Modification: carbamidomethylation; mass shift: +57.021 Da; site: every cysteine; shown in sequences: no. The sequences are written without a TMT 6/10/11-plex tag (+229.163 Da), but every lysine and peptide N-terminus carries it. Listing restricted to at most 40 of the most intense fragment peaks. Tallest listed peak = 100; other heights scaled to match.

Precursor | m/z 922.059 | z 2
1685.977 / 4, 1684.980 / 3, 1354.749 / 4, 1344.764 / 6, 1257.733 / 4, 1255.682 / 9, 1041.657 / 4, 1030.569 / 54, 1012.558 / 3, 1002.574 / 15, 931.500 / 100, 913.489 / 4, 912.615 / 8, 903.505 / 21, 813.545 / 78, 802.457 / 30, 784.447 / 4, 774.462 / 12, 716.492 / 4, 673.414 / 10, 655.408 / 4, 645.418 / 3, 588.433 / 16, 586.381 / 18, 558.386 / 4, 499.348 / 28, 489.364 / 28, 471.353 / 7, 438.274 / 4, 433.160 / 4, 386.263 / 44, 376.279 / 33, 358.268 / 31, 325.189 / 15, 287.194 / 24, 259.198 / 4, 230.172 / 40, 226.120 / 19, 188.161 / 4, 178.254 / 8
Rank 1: GVISSEEVPQVLK (high)
Molecular formula: C77[13C]8H145N17[15N]2O25 | Calculated monoisotopic mass: 1842.0868 Da | Matched intensity: 97% | Backbone bonds with an ion: 12 of 12 | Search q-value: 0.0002 | Protein: Transcriptional regulator, CarD family (Dhaf_0392, B8G1T6) | Organism: Desulfitobacterium hafniense
Peak annotations: 376.279 (y1), 489.364 (y2), 588.433 (y3), 716.492 (y4), 813.545 (y5), 912.615 (y6), 1041.657 (y7), 1257.733 (y9), 1344.764 (y10), 287.194 (b1), 386.263 (b2), 499.348 (b3), 586.381 (b4), 673.414 (b5), 802.457 (b6), 931.500 (b7), 1030.569 (b8), 1255.682 (b10), 1354.749 (b11), 655.408 (b5-H2O), 784.447 (b6-H2O), 913.489 (b7-H2O), 1012.558 (b8-H2O), 259.198 (a1), 358.268 (a2), 471.353 (a3), 558.386 (a4), 645.418 (a5), 774.462 (a6), 903.505 (a7), 1002.574 (a8), 226.120 (int(PQ)), 325.189 (int(VPQ)), 433.160 (int(SSEE)), 438.274 (int(PQVL)), 230.172 (tag ion)

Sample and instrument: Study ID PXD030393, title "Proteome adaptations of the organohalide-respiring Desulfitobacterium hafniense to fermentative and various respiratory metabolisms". Sample from Desulfitobacterium hafniense DCB-2. Recorded for this sample: strain: DCB-2; material: cells; extract: OFF-Gel peptide fraction; fraction: 02. Proteins were proteolysed with trypsin. Instrument and fragmentation method: Orbitrap Fusion Lumos, HCD.